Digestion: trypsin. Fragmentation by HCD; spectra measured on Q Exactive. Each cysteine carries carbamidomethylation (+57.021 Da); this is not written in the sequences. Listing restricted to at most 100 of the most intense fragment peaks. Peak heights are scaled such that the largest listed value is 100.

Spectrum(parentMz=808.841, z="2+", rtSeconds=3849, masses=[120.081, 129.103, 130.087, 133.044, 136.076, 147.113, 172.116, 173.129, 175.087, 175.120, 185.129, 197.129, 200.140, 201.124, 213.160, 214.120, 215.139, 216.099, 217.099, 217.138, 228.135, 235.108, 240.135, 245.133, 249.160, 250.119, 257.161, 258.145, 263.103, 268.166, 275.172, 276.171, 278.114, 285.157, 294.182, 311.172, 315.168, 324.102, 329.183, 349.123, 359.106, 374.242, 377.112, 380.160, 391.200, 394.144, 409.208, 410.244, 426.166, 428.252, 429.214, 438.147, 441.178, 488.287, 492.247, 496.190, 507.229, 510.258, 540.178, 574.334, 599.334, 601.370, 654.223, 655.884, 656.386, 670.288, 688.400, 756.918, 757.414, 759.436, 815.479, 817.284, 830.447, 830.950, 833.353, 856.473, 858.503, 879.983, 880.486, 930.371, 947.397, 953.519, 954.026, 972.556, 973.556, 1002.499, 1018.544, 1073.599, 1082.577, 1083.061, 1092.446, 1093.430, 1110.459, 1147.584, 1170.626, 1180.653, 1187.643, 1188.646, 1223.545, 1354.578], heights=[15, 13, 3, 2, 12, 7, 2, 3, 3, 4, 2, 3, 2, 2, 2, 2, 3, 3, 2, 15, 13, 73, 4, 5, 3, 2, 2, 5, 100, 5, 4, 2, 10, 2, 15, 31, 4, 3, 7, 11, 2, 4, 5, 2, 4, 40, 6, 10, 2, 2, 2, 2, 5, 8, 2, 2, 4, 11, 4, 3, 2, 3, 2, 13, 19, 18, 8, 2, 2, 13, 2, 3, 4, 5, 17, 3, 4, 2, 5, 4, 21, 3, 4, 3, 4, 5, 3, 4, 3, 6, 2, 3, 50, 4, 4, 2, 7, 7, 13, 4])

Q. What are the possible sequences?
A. DFMIYNYCTDFK
Assignment confidence: 0.99

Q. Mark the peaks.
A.
Imm-F: 120.08
y1-H2O: 129.10
y1-NH3: 130.09
Imm-C(cam): 133.04
Imm-Y: 136.08
y1: 147.11
int. MI-CO: 217.14
a2: 235.11
int. MI: 245.13
int. YN-CO: 250.12
b2: 263.10
y2-H2O: 276.17
int. YN: 278.11
y2: 294.18
int. YC: 324.10
int. CTD: 377.11
y3-H2O: 391.20
b3: 394.14
y3: 409.21
int. NYC: 438.15
int. YNY: 441.18
y4-H2O: 492.25
b4: 507.23
y4: 510.26
int. YCTD: 540.18
b5: 670.29
y6: 833.35
b7-NH3: 930.37
b7: 947.40
y8-H2O: 1092.45
y8-NH3: 1093.43
y8: 1110.46
y9: 1223.55
y10: 1354.58